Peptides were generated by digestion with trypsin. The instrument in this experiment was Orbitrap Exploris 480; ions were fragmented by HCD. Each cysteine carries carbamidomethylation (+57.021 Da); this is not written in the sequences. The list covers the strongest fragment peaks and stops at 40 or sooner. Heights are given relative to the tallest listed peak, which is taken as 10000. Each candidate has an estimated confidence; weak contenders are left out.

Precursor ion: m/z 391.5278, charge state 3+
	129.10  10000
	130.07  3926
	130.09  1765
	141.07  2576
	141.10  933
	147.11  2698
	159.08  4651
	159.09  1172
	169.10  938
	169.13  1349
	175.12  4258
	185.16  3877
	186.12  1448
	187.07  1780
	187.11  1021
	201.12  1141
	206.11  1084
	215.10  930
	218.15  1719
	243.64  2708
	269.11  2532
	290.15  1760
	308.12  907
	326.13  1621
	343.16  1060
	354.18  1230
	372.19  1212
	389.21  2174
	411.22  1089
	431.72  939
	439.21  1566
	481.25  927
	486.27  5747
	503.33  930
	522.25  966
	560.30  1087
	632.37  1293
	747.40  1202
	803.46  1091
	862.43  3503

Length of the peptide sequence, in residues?
A total of 10 residues.

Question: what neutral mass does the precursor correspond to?
(m/z − 1.00728) × 3 = 1171.562 Da.

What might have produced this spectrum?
{"GDKAWEPVDR": "very strong, 99%"}

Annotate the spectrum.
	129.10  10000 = ?
	130.07  3926 = ?
	130.09  1765 = ?
	141.07  2576 = ?
	141.10  933 = ?
	147.11  2698 = ?
	159.08  4651 = ?
	159.09  1172 = imm(W)
	169.10  938 = ?
	169.13  1349 = ?
	175.12  4258 = y1
	185.16  3877 = ?
	186.12  1448 = ?
	187.07  1780 = ?
	187.11  1021 = ?
	201.12  1141 = ?
	206.11  1084 = ?
	215.10  930 = ?
	218.15  1719 = ?
	243.64  2708 = y4++
	269.11  2532 = ?
	290.15  1760 = y2
	308.12  907 = ?
	326.13  1621 = ?
	343.16  1060 = ?
	354.18  1230 = b4-H2O
	372.19  1212 = b4
	389.21  2174 = y3
	411.22  1089 = ?
	431.72  939 = ?
	439.21  1566 = ?
	481.25  927 = ?
	486.27  5747 = y4
	503.33  930 = ?
	522.25  966 = ?
	560.30  1087 = ?
	632.37  1293 = ?
	747.40  1202 = ?
	803.46  1091 = ?
	862.43  3503 = ?

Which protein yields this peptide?
Dihydroxy-acid dehydratase (ilvD, Q1LEH9), residues 579 to 588.